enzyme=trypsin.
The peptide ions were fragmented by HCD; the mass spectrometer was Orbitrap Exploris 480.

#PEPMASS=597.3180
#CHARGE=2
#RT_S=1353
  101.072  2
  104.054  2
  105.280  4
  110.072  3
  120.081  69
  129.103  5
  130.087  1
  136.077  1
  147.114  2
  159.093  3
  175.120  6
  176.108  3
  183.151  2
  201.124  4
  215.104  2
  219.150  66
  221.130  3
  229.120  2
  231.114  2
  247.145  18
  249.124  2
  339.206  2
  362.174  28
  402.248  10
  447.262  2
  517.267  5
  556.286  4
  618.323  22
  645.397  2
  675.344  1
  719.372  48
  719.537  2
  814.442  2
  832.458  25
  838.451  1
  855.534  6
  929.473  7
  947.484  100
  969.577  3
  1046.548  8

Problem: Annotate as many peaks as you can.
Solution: 947.484 (y8), 120.081 (immonium F), 219.150 (a2), 719.372 (y6), 362.174 (b3), 832.458 (y7), 618.323 (y5), 247.145 (b2), 402.248 (y3), 1046.548 (y9), 929.473 (y8-H2O), 175.120 (y1), 201.124 (int. DL-CO), 101.072 (immonium Q), 229.120 (int. DL), 814.442 (y7-H2O), 215.104 (int. VD)

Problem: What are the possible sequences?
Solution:
  FVDLTTDQVR | very high

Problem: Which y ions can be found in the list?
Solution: y1, y3, y5, y6, y7, y8 and y9.